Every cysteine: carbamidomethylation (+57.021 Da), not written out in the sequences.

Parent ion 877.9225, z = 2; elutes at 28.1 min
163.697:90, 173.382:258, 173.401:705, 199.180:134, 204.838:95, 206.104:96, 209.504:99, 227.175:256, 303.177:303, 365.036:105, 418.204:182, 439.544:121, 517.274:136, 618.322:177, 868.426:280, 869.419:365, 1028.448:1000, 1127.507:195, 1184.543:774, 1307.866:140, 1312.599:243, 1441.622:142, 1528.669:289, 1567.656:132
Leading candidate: LLSEQGVCSYTVDQR
Confidence: 99%
PTMs: only the fixed ones
Formula: C73H119N21O27S
Calculated mass: 1753.8305 Da
Bond coverage: 11 of 14
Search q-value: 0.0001
Source protein: Short chain dehydrogenase (FEAC_14700, A0A0D8FX30)
Taxon: Ferrimicrobium acidiphilum
Observed mass: 1753.830 Da
Residues whose order the peaks leave open: S9-Y10, Q14-R15
Peak annotations:
199.180: a2
227.175: b2
303.177: y2
418.204: y3
517.274: y4
618.322: y5
868.426: y7
869.419: prec-NH3^2+
1028.448: y8
1127.507: y9
1184.543: y10
1312.599: y11
1441.622: y12
1528.669: y13

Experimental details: Organism(s): Ferrimicrobium acidiphilum DSM 19497. Sample details: run type: fraction series; strain: DSM 19497; material: cells; fraction: basic reverse phase fraction 08. Proteolytic enzyme: trypsin. Fragmentation was carried out by HCD, with Orbitrap Fusion as the instrument.